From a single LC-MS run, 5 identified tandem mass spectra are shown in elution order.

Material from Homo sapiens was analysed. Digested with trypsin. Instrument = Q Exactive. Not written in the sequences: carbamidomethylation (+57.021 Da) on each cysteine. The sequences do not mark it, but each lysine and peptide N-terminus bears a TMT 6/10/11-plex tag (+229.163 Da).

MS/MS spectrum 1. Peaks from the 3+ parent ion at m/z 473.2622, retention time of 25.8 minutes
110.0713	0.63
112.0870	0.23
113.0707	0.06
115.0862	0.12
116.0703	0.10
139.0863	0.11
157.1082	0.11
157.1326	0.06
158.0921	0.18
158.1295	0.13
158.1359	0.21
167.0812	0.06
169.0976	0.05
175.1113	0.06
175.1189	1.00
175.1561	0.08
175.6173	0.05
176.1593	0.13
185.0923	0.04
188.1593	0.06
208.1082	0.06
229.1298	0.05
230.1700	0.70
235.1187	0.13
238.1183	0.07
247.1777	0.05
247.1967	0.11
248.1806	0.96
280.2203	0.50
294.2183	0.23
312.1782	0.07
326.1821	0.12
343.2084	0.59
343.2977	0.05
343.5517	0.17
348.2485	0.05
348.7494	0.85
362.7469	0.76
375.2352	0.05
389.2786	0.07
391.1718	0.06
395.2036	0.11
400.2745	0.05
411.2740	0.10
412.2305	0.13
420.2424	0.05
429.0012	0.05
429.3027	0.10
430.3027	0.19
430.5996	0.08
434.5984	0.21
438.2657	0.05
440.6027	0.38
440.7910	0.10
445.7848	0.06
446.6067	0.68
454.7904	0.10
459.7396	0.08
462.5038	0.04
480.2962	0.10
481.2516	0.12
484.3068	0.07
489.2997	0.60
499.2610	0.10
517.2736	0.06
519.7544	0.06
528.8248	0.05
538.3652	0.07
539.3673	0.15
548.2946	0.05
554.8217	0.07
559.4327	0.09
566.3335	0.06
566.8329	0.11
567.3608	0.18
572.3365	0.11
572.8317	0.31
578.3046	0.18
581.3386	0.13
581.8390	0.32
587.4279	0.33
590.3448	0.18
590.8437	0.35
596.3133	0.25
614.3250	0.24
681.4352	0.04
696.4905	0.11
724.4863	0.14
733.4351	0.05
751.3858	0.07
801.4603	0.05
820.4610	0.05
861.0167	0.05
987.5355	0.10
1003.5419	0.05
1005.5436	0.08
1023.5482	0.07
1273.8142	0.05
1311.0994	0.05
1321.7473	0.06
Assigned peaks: immonium H = 110.0713; immonium R-NH3 = 112.0870; y1-H2O+ = 157.1082; y1-NH3+ = 158.0921; y1+ = 175.1189; y2-NH3+ = 229.1298; whole tag = 230.1700; b1++ = 294.2183; y3-NH3+ = 326.1821; y3+ = 343.2084; b2++ = 362.7469; b3++ = 411.2740; y4-H3PO4+ = 412.2305; p-H3PO4+++ = 440.6027; b4-H2O++ = 445.7848; b4++ = 454.7904; b5-H3PO4++ = 489.2997; y5-H3PO4+ = 499.2610; a1+ = 559.4327; b6-NH3++ = 578.3046; b1+ = 587.4279; y6-H3PO4+ = 596.3133; a2+ = 696.4905; b2+ = 724.4863
Peptide: KHPSS[Phospho]PAR (confident, 98%)
Elemental formula: C53[13C]8H103N16[15N]2O18P
Protein's organism: Homo sapiens

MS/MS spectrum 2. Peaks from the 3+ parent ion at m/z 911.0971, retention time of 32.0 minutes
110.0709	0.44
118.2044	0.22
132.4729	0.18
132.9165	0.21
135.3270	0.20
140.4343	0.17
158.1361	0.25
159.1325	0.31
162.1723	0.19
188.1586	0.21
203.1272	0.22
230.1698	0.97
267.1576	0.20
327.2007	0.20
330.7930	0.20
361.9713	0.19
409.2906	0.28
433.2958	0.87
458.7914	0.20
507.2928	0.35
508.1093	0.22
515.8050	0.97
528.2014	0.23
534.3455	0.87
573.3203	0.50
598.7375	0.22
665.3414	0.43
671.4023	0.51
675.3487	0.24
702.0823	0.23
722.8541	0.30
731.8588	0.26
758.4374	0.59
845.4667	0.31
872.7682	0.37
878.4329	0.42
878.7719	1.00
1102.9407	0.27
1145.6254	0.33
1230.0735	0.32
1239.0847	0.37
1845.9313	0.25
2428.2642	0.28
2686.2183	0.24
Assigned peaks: immonium H = 110.0709; whole tag = 230.1698; y4-H2O++ = 327.2007; y2+ = 433.2958; b5-NH3++ = 507.2928; b5++ = 515.8050; y3+ = 534.3455; b6++ = 573.3203; b8-H3PO4++ = 665.3414; y4+ = 671.4023; b9-H3PO4++ = 722.8541; y5+ = 758.4374; y6+ = 845.4667; p-H3PO4+++ = 878.4329; p-H3PO4+++ isotope = 878.7719; b6+ = 1145.6254
Peptide: GRKDDDS[Phospho]DDESQSSHTGK (confident, 98%)
Elemental formula: C98[13C]12H179N29[15N]3O46P
Protein's organism: Homo sapiens

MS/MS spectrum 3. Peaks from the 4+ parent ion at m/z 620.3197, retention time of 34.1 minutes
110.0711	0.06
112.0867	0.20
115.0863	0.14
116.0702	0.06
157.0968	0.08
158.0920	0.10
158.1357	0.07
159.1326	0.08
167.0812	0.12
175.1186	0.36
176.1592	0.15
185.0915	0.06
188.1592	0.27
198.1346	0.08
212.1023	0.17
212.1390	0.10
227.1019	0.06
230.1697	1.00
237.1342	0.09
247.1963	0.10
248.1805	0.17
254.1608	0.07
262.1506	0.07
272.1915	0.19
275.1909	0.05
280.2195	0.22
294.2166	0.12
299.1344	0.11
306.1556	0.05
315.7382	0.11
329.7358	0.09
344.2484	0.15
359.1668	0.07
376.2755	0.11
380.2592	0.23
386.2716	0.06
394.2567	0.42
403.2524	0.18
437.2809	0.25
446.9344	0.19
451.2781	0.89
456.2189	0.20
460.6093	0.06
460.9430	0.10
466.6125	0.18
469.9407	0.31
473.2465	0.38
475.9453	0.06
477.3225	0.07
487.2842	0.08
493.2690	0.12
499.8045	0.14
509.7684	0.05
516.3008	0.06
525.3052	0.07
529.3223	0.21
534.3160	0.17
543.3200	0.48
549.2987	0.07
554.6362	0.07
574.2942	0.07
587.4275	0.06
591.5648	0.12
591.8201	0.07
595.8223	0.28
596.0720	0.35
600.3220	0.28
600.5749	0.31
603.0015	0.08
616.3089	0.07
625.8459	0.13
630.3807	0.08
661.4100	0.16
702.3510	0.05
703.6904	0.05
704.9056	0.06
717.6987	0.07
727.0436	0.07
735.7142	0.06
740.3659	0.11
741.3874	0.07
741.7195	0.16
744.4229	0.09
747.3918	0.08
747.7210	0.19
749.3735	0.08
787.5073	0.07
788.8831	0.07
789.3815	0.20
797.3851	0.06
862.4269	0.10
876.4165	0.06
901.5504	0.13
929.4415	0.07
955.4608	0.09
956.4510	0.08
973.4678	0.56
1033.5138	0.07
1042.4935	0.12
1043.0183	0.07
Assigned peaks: immonium R-NH3 = 112.0867; y1-NH3+ = 158.0920; y1+ = 175.1186; whole tag = 230.1697; y2+ = 262.1506; b1++ = 294.2166; int NPS = 299.1344; b2++ = 329.7358; y3-NH3+ = 359.1668; b3++ = 394.2567; b8+++ = 446.9344; b4++ = 451.2781; y4-NH3+ = 456.2189; y4+ = 473.2465; b5++ = 499.8045; b6-H2O++ = 534.3160; b6++ = 543.3200; y5+ = 574.2942; b1+ = 587.4275; p-H3PO4++++ = 595.8223; p-H3PO4++++ isotope = 596.0720; y6+ = 702.3510; y14-H3PO4++ = 740.3659; b3+ = 787.5073; y7+ = 789.3815; y15-H3PO4++ = 797.3851; y8+ = 876.4165; b4+ = 901.5504; y9-H2O+ = 955.4608; y9+ = 973.4678; y10-H3PO4+ = 1042.4935
Peptide: KAENPSPRS[Phospho]PSSQTPNSR (probable, 85%); else KAENPS[Phospho]PRSPSSQTPNSR (unlikely, 15%)
The site of the modification is ambiguous.
Elemental formula: C94[13C]8H171N30[15N]2O37P
Protein's organism: Homo sapiens

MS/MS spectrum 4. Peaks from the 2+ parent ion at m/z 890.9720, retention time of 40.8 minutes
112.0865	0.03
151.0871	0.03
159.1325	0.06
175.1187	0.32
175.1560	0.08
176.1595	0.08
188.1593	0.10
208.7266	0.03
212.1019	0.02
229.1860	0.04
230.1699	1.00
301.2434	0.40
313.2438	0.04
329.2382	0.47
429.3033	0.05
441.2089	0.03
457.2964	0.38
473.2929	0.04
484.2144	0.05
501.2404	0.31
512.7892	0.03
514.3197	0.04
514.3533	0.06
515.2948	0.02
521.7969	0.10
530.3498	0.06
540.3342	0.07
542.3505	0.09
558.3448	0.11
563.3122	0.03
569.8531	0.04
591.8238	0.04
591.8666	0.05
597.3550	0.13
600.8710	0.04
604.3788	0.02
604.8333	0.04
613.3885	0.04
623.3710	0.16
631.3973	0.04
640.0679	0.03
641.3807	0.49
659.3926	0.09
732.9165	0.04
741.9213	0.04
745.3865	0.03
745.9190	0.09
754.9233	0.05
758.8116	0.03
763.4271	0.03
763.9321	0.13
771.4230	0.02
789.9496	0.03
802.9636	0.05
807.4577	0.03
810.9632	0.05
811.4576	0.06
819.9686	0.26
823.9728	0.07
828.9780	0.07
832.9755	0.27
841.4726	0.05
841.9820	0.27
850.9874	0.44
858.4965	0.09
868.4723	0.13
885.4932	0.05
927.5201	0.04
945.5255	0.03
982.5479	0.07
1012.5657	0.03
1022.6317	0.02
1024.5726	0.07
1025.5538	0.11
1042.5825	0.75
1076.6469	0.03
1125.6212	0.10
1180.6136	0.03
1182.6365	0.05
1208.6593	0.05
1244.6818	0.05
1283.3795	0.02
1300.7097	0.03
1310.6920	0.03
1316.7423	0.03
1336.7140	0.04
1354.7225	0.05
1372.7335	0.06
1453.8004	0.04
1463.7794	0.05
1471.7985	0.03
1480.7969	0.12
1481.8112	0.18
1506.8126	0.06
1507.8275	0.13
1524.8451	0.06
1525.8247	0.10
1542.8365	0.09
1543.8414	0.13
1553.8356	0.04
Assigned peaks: immonium R-NH3 = 112.0865; y1+ = 175.1187; int PGG = 212.1019; whole tag = 230.1699; a1+ = 301.2434; b1+ = 329.2382; a2+ = 429.3033; b2+ = 457.2964; y5-NH3+ = 484.2144; y5+ = 501.2404; y8-H2O++ = 512.7892; y8++ = 521.7969; a3+ = 530.3498; b3-H2O+ = 540.3342; int PSK = 542.3505; b3+ = 558.3448; y9-H3PO4++ = 563.3122; b7-H3PO4++ = 591.8666; b4-H3PO4+ = 641.3807; b11-H3PO4++ = 754.9233; y6-NH3+ = 841.4726; p-H3PO4++ = 841.9820; y6+ = 858.4965; y7-H2O+ = 927.5201; y7+ = 945.5255; y8-H2O+ = 1024.5726; y8-NH3+ = 1025.5538; y8+ = 1042.5825; y9-H3PO4+ = 1125.6212; y11-H3PO4+ = 1354.7225
Peptide: VQTT[Phospho]PSKPGGDR (confident, 99%)
Elemental formula: C67[13C]8H128N19[15N]2O26P
Protein's organism: Homo sapiens

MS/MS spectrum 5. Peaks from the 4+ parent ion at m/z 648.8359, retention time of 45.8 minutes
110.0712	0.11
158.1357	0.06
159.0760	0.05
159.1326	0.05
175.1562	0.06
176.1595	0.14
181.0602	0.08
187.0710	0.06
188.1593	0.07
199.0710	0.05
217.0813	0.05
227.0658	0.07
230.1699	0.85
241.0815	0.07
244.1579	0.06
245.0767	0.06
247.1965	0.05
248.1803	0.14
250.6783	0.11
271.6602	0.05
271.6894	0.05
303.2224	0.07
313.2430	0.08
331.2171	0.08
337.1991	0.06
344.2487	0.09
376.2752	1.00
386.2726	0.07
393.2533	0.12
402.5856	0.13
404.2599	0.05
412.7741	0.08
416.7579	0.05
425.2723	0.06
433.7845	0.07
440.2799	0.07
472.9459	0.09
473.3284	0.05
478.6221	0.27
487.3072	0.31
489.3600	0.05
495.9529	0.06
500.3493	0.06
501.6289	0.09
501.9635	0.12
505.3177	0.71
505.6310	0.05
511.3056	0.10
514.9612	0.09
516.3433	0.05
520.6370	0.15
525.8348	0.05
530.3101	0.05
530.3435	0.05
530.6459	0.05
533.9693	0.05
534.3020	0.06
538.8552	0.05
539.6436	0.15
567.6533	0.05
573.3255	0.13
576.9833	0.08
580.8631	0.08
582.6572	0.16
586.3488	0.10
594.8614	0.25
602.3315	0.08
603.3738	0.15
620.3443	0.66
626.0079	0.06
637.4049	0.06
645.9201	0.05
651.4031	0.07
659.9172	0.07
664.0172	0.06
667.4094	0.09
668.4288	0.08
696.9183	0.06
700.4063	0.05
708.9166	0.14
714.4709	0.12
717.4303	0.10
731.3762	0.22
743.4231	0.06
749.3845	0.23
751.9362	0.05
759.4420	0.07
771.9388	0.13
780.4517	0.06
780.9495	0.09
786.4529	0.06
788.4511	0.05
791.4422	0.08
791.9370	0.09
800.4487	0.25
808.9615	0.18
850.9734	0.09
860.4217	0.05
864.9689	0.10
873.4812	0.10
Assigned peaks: int GE-CO = 159.0760; int GE = 187.0710; int ED-CO = 217.0813; int ED-H2O = 227.0658; whole tag = 230.1699; y2-H2O++ = 244.1579; int ED = 245.0767; b2++ = 271.6894; y1+ = 376.2752; b1+ = 386.2726; b8+++ = 402.5856; b5-NH3++ = 425.2723; b5++ = 433.7845; b9+++ = 440.2799; b10+++ = 478.6221; y2-H2O+ = 487.3072; y2+ = 505.3177; b7-NH3++ = 530.3435; b7++ = 538.8552; b8-NH3++ = 594.8614; y3-H2O+ = 602.3315; b8++ = 603.3738; y3+ = 620.3443; b9-NH3++ = 651.4031; b9++ = 659.9172; b10-NH3++ = 708.9166; b10++ = 717.4303; y4-H2O+ = 731.3762; y4+ = 749.3845; b11-H3PO4++ = 751.9362; b12-H3PO4++ = 780.4517; b12-H3PO4++ isotope = 780.9495; b13-H3PO4++ = 808.9615; y5-H2O+ = 860.4217; b14-H3PO4++ = 873.4812
Peptide: RRPARPLELDS[Phospho]GGEEDEK (confident, 99%)
Elemental formula: C100[13C]8H181N30[15N]2O39P
Protein's organism: Homo sapiens